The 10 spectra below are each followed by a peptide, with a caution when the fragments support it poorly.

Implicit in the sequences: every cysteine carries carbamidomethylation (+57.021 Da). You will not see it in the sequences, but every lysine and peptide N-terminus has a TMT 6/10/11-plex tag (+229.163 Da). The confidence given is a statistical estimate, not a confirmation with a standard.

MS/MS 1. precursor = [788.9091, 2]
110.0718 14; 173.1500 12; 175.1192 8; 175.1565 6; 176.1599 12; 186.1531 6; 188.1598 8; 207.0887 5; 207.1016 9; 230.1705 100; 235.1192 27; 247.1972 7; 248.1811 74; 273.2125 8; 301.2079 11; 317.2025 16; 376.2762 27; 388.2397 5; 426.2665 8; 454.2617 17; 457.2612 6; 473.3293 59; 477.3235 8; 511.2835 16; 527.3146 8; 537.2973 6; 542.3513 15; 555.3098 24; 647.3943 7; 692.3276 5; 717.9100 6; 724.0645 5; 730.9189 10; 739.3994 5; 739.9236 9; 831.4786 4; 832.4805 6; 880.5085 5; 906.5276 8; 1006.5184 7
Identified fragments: 230.1705 whole tag, 473.3293 y2, 376.2762 y1, 555.3098 b3, 454.2617 b2, 317.2025 b1, 542.3513 y3-H3PO4, 110.0718 imm H, 739.9236 precursor-H3PO4(2+), 527.3146 a3, 426.2665 a2, 1006.5184 b8-H3PO4, 537.2973 b3-H2O, 739.3994 b5
Candidate sequences:
1) SHTPSPTS(ph)PK: 0.98

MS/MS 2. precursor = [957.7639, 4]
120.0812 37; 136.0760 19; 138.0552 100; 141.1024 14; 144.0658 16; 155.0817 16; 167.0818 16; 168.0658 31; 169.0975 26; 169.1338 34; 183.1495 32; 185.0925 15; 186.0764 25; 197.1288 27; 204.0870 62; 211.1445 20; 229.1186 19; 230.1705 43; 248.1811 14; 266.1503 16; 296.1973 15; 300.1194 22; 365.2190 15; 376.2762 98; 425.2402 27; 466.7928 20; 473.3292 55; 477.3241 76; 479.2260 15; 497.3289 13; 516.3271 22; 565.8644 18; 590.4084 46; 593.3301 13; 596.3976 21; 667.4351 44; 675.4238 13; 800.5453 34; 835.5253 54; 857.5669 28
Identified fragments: -
Candidate sequences: unknown

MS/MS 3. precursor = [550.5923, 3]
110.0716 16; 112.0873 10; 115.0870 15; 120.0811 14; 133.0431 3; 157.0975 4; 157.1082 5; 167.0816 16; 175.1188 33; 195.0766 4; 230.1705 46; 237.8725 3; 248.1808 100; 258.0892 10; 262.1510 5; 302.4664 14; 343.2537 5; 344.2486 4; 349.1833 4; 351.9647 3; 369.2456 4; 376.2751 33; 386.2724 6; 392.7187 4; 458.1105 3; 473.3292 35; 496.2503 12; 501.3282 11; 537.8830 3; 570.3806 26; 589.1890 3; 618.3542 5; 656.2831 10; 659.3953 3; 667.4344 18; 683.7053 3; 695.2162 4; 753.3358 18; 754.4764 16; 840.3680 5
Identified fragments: 230.1705 whole tag, 175.1188 y1, 753.3358 y6, 120.0811 imm F, 496.2503 y4, 112.0873 imm R-NH3, 656.2831 y5, 386.2724 b1, 840.3680 y7, 157.1082 y1-H2O, 262.1510 y2, 349.1833 y3, 133.0431 imm C(cam)
Candidate sequences:
1) RSS(ph)GISPCFSSR: 0.45
2) RS(ph)SGISPCFSSR: 0.30
3) RSSGIS(ph)PCFSSR: 0.25
Same sequence; the site is what is uncertain.

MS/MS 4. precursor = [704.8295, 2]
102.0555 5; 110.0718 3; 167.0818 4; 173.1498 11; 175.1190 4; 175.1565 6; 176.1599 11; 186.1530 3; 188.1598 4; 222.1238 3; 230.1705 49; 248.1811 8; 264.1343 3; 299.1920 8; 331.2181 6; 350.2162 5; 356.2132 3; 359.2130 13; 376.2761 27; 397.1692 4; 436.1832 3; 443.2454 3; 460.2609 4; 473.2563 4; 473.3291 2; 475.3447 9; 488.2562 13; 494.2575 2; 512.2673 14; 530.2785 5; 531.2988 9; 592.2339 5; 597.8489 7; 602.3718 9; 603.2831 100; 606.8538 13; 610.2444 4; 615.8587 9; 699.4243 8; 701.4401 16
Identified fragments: 230.1705 whole tag, 376.2761 y1, 701.4401 y4, 475.3447 y2, 102.0555 imm E, 610.2444 b4-H3PO4, 397.1692 b1, 356.2132 b2-H3PO4, 443.2454 b3-H3PO4, 436.1832 b2-H2O
Candidate sequences:
1) S(ph)GSS(ph)PEVK: 0.95

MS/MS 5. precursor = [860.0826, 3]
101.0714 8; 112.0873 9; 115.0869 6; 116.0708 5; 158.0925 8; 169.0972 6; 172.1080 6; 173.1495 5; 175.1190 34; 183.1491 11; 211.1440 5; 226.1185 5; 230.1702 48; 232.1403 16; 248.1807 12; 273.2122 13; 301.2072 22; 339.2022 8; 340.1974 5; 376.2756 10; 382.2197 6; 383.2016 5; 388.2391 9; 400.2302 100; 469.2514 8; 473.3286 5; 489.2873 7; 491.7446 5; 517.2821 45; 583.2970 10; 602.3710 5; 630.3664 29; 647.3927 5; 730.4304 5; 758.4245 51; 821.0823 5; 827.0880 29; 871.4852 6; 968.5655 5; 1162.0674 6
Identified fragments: -
Candidate sequences: no confident match

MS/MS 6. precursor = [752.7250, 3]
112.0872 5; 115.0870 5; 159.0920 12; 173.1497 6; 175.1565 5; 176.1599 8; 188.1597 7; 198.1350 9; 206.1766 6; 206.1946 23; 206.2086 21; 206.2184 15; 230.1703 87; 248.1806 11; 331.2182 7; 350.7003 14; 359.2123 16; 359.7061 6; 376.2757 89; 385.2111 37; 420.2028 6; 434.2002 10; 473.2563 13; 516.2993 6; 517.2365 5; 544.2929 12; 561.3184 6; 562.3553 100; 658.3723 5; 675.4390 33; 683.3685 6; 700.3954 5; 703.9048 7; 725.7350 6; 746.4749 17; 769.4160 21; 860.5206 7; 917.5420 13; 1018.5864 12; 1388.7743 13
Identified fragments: 562.3553 y2, 376.2757 y1, 230.1703 whole tag, 385.2111 b5-H3PO4(2+), 675.4390 y3, 769.4160 b5-H3PO4, 746.4749 y4, 359.2123 b1, 350.7003 b4(2+), 917.5420 y6, 473.2563 b2, 1388.7743 y11, 1018.5864 y7, 544.2929 b3, 159.0920 imm W, 434.2002 b5(2+), 860.5206 y5, 331.2182 a1, 516.2993 a3, 683.3685 b4-NH3, 517.2365 b7-H2O(2+), 112.0872 imm R-NH3, 700.3954 b4
Candidate sequences:
1) ENARS(ph)PSSVTGNALWK selected as M+1: 0.99

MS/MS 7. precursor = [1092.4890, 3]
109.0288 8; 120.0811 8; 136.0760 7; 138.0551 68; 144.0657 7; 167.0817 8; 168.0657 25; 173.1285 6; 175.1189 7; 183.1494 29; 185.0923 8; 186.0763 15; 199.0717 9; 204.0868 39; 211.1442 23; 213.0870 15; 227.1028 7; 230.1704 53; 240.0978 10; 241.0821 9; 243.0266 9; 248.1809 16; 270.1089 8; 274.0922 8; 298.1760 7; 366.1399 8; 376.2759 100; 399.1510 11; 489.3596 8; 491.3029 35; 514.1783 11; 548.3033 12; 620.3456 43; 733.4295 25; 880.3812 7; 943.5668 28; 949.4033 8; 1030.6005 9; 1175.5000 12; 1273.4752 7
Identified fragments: -
Candidate sequences: none found

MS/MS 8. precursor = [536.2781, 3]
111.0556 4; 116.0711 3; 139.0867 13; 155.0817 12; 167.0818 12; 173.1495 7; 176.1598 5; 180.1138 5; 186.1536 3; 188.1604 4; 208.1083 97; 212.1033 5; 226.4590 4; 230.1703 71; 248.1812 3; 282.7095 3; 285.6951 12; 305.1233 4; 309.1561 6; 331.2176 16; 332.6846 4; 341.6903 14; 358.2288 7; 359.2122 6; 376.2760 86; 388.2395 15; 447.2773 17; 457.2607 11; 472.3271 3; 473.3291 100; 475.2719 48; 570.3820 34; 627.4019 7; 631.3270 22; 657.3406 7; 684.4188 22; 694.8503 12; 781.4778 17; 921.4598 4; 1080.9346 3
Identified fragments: 473.3291 y2, 376.2760 y1, 230.1703 whole tag, 475.2719 b3, 570.3820 y3, 684.4188 y5, 631.3270 b5-H3PO4, 781.4778 y6, 447.2773 a3, 331.2176 b1, 388.2395 b2, 155.0817 int. PG, 285.6951 y3(2+), 457.2607 b3-H2O, 627.4019 y4, 309.1561 int. PPGG, 212.1033 int. PGG
Candidate sequences:
1) TGSSS(ph)PPGGPPK: 0.90
2) TGSS(ph)SPPGGPPK: 0.05
Same sequence; the site is what is uncertain.

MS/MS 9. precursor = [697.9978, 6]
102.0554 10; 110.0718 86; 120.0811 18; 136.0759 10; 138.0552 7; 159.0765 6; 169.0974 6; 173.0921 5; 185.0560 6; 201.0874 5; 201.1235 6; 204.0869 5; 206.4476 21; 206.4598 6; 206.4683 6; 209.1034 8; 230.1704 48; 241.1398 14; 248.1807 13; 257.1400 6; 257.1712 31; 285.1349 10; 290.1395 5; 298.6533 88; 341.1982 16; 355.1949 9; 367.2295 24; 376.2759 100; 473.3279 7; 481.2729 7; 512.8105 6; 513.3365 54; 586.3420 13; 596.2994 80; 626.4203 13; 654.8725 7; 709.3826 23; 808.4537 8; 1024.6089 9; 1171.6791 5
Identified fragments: -
Candidate sequences: unidentified

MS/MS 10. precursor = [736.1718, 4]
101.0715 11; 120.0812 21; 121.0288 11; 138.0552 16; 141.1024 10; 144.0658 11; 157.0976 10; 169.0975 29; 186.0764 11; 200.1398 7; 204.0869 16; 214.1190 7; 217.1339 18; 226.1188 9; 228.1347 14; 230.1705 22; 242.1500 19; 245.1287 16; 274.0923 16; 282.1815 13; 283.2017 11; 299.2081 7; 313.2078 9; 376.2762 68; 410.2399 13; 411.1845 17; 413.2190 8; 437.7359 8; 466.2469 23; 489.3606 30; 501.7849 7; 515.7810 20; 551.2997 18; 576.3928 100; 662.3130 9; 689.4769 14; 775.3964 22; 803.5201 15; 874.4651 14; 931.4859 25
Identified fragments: -
Candidate sequences: unassigned

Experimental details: The sample is from Homo sapiens. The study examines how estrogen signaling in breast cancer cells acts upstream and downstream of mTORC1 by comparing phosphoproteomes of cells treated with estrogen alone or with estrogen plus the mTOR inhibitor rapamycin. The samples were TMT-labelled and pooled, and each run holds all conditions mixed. Cells digested with trypsin, TMT-labelled, phosphopeptide-enriched and fractionated; LC-MS/MS on a Q Exactive. Instrument: Q Exactive.